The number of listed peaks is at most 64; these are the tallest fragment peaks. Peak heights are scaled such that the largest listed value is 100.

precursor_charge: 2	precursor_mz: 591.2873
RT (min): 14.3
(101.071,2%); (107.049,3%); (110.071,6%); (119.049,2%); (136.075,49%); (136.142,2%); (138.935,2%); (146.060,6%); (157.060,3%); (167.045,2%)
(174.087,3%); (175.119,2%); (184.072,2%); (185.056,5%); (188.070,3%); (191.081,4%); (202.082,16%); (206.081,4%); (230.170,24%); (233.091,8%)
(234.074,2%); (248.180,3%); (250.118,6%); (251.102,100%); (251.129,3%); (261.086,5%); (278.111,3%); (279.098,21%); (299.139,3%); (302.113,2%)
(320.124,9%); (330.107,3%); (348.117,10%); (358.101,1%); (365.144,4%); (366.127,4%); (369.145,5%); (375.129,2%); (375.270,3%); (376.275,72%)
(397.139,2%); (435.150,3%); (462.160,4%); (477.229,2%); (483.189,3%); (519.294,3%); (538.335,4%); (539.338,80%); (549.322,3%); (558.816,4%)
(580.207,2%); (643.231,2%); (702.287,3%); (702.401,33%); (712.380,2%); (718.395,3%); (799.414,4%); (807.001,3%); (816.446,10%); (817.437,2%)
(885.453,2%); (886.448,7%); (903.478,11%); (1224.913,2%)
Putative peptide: DYSNYYK(+229.16) - secure
Chemical formula: C52[13C]4H77N10[15N]O17 | Matched intensity: 78% | Observed mass: 1180.560 Da | Residues the ladder does not order: D1-Y2
Labelled peaks:
(101.071,2%) (unknown); (107.049,3%) (unknown); (110.071,6%) (unknown); (119.049,2%) (unknown); (136.075,49%) (Y immonium); (136.142,2%) (unknown); (138.935,2%) (unknown); (146.060,6%) (unknown); (157.060,3%) (unknown); (167.045,2%) (unknown)
(174.087,3%) (int SN-CO); (175.119,2%) (unknown); (184.072,2%) (int SN-H2O); (185.056,5%) (unknown); (188.070,3%) (unknown); (191.081,4%) (unknown); (202.082,16%) (int SN); (206.081,4%) (unknown); (230.170,24%) (cleaved tag); (233.091,8%) (unknown)
(234.074,2%) (unknown); (248.180,3%) (unknown); (250.118,6%) (int NY-CO); (251.102,100%) (a2); (251.129,3%) (unknown); (261.086,5%) (b2-H2O); (278.111,3%) (int NY); (279.098,21%) (b2); (299.139,3%) (unknown); (302.113,2%) (unknown)
(320.124,9%) (unknown); (330.107,3%) (unknown); (348.117,10%) (b3-H2O); (358.101,1%) (unknown); (365.144,4%) (int YSN); (366.127,4%) (b3); (369.145,5%) (unknown); (375.129,2%) (unknown); (375.270,3%) (unknown); (376.275,72%) (y1)
(397.139,2%) (unknown); (435.150,3%) (unknown); (462.160,4%) (b4-H2O); (477.229,2%) (unknown); (483.189,3%) (unknown); (519.294,3%) (unknown); (538.335,4%) (unknown); (539.338,80%) (y2); (549.322,3%) (unknown); (558.816,4%) (unknown)
(580.207,2%) (unknown); (643.231,2%) (b5); (702.287,3%) (unknown); (702.401,33%) (y3); (712.380,2%) (unknown); (718.395,3%) (unknown); (799.414,4%) (y4-NH3); (807.001,3%) (unknown); (816.446,10%) (y4); (817.437,2%) (unknown)
(885.453,2%) (y5-H2O); (886.448,7%) (y5-NH3); (903.478,11%) (y5); (1224.913,2%) (unknown)

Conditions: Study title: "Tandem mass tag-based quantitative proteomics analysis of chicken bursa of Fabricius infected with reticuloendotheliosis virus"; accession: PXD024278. The sample is from Gallus gallus. The sample: strain: specific-pathogen-free chicken; material: bursa of Fabricius; fraction: 5. Cleaved with trypsin. Peptides were fragmented with HCD and the spectra were recorded on Q Exactive Plus.